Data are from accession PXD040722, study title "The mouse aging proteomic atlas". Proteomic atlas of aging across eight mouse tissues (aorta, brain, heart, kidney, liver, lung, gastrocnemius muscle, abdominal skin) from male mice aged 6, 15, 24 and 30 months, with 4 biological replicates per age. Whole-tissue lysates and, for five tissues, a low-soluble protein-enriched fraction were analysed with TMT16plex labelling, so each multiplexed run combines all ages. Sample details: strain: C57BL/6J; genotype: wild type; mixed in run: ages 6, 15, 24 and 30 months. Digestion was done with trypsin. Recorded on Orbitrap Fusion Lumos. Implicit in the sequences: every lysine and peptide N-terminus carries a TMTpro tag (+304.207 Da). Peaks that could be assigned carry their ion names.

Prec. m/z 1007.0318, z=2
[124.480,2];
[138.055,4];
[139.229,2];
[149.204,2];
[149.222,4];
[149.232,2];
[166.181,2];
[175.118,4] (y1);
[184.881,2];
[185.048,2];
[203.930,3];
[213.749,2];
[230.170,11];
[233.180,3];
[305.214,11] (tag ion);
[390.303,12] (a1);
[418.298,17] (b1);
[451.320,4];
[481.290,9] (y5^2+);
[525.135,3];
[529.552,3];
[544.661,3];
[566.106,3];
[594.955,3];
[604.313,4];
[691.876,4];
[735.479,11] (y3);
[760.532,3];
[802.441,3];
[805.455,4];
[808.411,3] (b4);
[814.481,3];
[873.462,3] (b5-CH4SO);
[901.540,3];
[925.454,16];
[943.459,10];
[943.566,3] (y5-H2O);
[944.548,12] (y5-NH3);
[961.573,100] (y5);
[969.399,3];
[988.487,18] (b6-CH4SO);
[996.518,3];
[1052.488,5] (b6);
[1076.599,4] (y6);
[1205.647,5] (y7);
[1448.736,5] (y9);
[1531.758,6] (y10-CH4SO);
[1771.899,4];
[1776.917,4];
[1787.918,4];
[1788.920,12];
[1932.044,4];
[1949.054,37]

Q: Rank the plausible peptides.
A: IM(+15.99)NEEDPEKQR, 99%

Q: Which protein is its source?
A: PAT complex subunit CCDC47 (Ccdc47, Q9D024), residues 444 to 454.

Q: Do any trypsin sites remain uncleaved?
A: Missed cleavages: 1; C-terminal to K9.